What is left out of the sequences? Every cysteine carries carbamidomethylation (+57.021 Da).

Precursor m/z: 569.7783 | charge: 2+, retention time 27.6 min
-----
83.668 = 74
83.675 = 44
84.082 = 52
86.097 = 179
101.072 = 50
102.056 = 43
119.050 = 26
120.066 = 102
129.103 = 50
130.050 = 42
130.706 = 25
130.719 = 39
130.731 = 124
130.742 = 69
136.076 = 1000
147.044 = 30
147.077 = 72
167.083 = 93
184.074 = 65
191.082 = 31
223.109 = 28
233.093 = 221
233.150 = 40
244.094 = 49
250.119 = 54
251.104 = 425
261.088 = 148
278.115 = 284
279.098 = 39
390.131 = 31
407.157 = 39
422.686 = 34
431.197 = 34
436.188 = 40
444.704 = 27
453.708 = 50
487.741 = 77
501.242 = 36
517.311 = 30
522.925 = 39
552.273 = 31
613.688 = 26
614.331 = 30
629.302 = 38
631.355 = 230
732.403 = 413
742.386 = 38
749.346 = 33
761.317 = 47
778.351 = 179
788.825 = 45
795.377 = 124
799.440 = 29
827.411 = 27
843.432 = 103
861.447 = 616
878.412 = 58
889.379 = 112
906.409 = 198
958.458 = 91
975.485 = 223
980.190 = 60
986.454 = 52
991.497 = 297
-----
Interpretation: YNETNRQLT [firm, 99%]
PTMs: none
Elemental formula: C47H75N15O18
Monoisotopic mass: 1137.5415 Da
Precursor error: +0.5 ppm
Explained intensity: 63%
Bond coverage: 8 of 8
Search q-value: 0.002
From protein: Protein prune homolog 2 (PRUNE2, Q8WUY3)
Location: 1088-1096
What each peak is: 120.066 [y1]; 233.150 [y2]; 517.311 [y4]; 631.355 [y5]; 732.403 [y6]; 861.447 [y7]; 975.485 [y8]; 278.115 [b2]; 407.157 [b3]; 778.351 [b6]; 906.409 [b7]; 453.708 [b7²⁺]; 102.056 [y1-H2O]; 614.331 [y5-NH3]; 843.432 [y7-H2O]; 958.458 [y8-NH3]; 261.088 [b2-NH3]; 390.131 [b3-NH3]; 761.317 [b6-NH3]; 889.379 [b7-NH3]; 444.704 [b7-H2O²⁺]; 501.242 [b8-H2O²⁺]; 250.119 [a2]; 878.412 [a7]; 244.094 [int NE]; 86.097 [L/I immonium]; 101.072 [Q immonium]; 136.076 [Y immonium]

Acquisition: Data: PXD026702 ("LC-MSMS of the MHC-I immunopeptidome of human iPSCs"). The origin of the sample is Homo sapiens. Digestion protocol: none (no protease). MS instrument: Q Exactive HF.